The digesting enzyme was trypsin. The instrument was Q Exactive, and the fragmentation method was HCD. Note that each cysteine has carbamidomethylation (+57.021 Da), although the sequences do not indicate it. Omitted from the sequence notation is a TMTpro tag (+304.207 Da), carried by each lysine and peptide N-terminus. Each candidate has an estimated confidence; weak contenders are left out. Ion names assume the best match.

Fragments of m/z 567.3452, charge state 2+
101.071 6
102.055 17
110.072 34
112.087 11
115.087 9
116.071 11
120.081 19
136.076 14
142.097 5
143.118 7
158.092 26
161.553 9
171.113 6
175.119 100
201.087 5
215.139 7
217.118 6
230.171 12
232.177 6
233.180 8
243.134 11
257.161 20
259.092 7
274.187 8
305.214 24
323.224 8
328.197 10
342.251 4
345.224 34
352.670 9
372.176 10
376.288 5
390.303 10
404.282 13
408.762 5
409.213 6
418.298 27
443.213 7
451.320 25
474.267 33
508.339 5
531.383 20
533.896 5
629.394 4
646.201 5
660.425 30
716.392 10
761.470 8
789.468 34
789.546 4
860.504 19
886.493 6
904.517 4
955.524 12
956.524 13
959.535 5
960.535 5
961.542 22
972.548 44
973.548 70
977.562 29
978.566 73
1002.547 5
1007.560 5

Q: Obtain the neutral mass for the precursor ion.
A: First m/z − 1.00728, then × 2: 1132.676 Da.

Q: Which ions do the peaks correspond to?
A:
102.055: immonium E
112.087: immonium R-NH3
158.092: y(1)-NH3
175.119: y(1)
257.161: y(2)-NH3
274.187: y(2)
305.214: whole tag
328.197: y(3)-NH3
345.224: y(3)
372.176: internal LEE
390.303: a(1)
418.298: b(1)
443.213: internal LEEA
474.267: y(4)
531.383: b(2)
660.425: b(3)
716.392: y(6)
761.470: a(4)
789.468: b(4)
860.504: b(5)

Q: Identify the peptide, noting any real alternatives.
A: LLEEAVR - 99%

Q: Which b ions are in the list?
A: b1, b2, b3, b4 and b5.